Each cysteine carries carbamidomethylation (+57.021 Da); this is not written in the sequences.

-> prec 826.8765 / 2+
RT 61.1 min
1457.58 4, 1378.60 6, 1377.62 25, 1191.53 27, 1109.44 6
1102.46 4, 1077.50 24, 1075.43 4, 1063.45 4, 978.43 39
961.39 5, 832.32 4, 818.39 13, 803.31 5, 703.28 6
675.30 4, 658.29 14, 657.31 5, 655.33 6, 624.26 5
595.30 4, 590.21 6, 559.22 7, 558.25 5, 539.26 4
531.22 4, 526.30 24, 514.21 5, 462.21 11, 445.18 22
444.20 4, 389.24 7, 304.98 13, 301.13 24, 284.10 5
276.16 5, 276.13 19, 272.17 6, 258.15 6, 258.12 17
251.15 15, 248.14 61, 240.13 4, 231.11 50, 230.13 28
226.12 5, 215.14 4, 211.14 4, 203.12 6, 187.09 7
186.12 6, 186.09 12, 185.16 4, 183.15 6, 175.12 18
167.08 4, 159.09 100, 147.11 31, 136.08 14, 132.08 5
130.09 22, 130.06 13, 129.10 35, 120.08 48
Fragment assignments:
147.11,y1
276.16,y2
389.24,y3
526.30,y4
655.33,y5
818.39,y6
978.43,y7
1077.50,y8
539.26,y8++
1191.53,y9
276.13,b2
462.21,b3
1377.62,b10
129.10,y1-H2O
130.09,y1-NH3
258.15,y2-H2O
961.39,y7-NH3
258.12,b2-H2O
444.20,b3-H2O
445.18,b3-NH3
558.25,b4-H2O
559.22,b4-NH3
657.31,b5-H2O
658.29,b5-NH3
1109.44,b8-H2O
624.26,b9-NH3++
248.14,a2
251.15,int HL
301.13,int WN
120.08,imm(F)
136.08,imm(Y)
159.09,imm(W)
Best hit: QFWNVCYEHLEK
P(correct): 99%
Modifications: only the fixed ones | Formula: C76H105N19O21S | Theoretical neutral mass: 1651.7453 Da | Bond coverage: 10 of 11 | Neutral mass: 1651.738 Da

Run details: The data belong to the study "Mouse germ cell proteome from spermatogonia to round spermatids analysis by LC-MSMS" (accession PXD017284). The sample derives from Mus musculus. Proteomic profiling of mouse male germ cells isolated at nine sub-stages of spermatogenesis, from spermatogonia through meiosis to round spermatids. Each sample's peptides were split into five high-pH fractions and each fraction was analysed three times. The sample: material: male germ cells; fraction: fraction 2. For digestion, trypsin was used. MS instrument: Q Exactive HF | fragmentation: HCD.